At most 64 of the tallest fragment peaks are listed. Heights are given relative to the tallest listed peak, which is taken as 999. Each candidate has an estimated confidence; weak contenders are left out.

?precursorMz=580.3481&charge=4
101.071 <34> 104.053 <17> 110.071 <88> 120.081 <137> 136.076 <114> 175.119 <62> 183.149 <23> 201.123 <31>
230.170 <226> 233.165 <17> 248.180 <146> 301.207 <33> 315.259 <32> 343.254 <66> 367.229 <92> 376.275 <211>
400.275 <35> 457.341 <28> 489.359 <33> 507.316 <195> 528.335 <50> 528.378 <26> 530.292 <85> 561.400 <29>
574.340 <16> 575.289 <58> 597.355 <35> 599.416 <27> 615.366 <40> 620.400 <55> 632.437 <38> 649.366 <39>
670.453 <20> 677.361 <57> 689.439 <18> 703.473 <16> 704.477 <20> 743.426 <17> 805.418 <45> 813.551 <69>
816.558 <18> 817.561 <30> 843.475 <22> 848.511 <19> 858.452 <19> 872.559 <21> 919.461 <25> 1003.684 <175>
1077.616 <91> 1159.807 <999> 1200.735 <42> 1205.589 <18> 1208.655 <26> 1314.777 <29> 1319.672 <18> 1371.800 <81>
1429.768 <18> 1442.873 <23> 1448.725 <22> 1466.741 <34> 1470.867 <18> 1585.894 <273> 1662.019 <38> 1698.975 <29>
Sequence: [TMT6plex]-AVQSLDK[TMT6plex]NGVDLLMK[TMT6plex], 99%
Mods: a TMT 6/10/11-plex tag on the N-terminus, a TMT 6/10/11-plex tag on K7 and a TMT 6/10/11-plex tag on K15
Formula: C94[13C]12H183N22[15N]3O29S
Precursor mass error: -0.6 ppm
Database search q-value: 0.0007
Protein match: Actin-related protein 2/3 complex subunit 5 (ARPC5, O15511)
Neutral mass: 2317.363 Da
Order not fixed by the main ion series: L5-D6
Fragment matches: 1585.894 b11; 230.170 tag ion; 376.275 y1; 507.316 y2; 1371.800 b9; 620.400 y3; 528.335 b3; 1200.735 b7; 615.366 b4; 400.275 b2; 597.355 b4-H2O; 101.071 immonium Q; 301.207 b1; 1314.777 b8; 1698.975 b12; 1442.873 a10; 843.475 b6; 848.511 y5; 1470.867 b10; 104.053 immonium M

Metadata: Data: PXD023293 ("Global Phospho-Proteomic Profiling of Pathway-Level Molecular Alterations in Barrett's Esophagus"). The sample material stems from Homo sapiens. The sample: material: esophageal biopsy; multiplexed: Barrett's esophagus, paired adjacent normal and non-Barrett's control biopsies. Peptides were produced with trypsin as the protease. Measured on Q Exactive HF-X. Where isotope peaks gave a fragment's charge, it was converted to its singly charged m/z.